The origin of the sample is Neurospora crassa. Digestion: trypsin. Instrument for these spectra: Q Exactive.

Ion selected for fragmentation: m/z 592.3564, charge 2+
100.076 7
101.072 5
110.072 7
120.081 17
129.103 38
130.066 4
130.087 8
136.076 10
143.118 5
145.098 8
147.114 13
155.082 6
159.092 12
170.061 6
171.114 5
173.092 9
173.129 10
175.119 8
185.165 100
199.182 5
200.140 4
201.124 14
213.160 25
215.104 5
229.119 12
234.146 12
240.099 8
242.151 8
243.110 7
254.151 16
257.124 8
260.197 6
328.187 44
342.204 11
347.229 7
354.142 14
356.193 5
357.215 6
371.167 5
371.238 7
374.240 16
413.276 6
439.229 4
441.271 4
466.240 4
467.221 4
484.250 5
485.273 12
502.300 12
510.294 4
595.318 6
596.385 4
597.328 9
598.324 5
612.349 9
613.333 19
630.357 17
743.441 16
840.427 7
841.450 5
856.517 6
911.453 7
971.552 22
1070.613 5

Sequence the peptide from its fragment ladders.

The neutral mass calculated from the precursor m/z 592.3564 and charge 2+ is 1182.698 Da.

y series, C-terminal residue first, counted from water plus a proton (19.018):
y1 147.114: +128.096 = K
y2 260.197: +113.083 = L/I
y3 374.240: +114.043 = N
y4 502.300: +128.060 = Q
y5 630.357: +128.057 = Q
y6 743.441: +113.084 = L/I
y8 971.552: +228.111 = possibly D + L/I, or E + V, or M + P (order not shown)
y9 1070.613: +99.061 = V
What is left from the last y ion to MH+: 113.09 = L/I

b ladder as read from the N-terminus, with a proton (1.007) as the base:
b2 213.160: +212.153 = possibly L/I + V (order not shown)
b3 328.187: +115.027 = D
b4 441.271: +113.084 = L/I

The match is IVDLIQQNLK (calculated mass 1182.697 Da). These steps cannot tell L from I.

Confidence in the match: very high
Assigned peaks:
| m/z | ion |
|---|---|
| 185.165 | a2 |
| 328.187 | b3 |
| 129.103 | y1-H2O |
| 213.160 | b2 |
| 971.552 | y8 |
| 613.333 | y5-NH3 |
| 630.357 | y5 |
| 374.240 | y3 |
| 743.441 | y6 |
| 201.124 | internal DL-CO |
| 147.114 | y1 |
| 485.273 | y4-NH3 |
| 229.119 | internal DL |
| 502.300 | y4 |
| 342.204 | internal DLI |
| 242.151 | internal IQ |
| 257.124 | internal QQ |
| 130.087 | y1-NH3 |
| 243.110 | internal QN |
| 413.276 | a4 |
| 357.215 | y3-NH3 |
| 260.197 | y2 |
| 484.250 | internal IQQN |
| 371.167 | internal QQN |
| 215.104 | internal VD |
| 1070.613 | y9 |
| 356.193 | internal QNL |
| 101.072 | Q immonium |
| 441.271 | b4 |